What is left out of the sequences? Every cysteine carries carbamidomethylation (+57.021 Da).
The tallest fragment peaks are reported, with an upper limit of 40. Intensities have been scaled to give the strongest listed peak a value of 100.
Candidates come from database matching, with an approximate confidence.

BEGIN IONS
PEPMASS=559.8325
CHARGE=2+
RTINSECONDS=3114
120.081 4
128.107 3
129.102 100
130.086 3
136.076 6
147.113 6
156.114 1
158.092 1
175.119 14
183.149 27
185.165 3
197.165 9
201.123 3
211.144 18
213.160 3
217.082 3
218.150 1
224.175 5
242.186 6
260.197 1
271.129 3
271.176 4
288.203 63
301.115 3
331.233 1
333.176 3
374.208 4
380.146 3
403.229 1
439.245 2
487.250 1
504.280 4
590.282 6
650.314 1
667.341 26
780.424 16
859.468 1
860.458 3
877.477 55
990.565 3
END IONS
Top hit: KIPLYTDLR
ID confidence: 99%
Monoisotopic mass: 1117.6495 Da
Precursor error: +0.8 ppm
Cleavages seen: 8 of 8
Measured neutral mass: 1117.650 Da
Fragment matches: imm(Y) = 136.076; y1-NH3+ = 158.092; y1+ = 175.119; int(IP-CO) = 183.149; int(IP) = 211.144; int(TD) = 217.082; b4-NH3++ = 218.150; b2-H2O+ = 224.175; b2+ = 242.186; y2-NH3+ = 271.176; y2+ = 288.203; int(PLY) = 374.208; int(YTD) = 380.146; y3+ = 403.229; y7++ = 439.245; y4-NH3+ = 487.250; y4+ = 504.280; int(PLYTD) = 590.282; y5-NH3+ = 650.314; y5+ = 667.341; y6+ = 780.424; y7-H2O+ = 859.468; y7-NH3+ = 860.458; y7+ = 877.477; y8+ = 990.565

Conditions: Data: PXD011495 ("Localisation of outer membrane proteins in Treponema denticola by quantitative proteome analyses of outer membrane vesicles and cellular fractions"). Sample origin: Treponema denticola ATCC 35405. The sample: strain: ATCC 35405. Peptides were produced with trypsin as the protease. These spectra were measured on Q Exactive.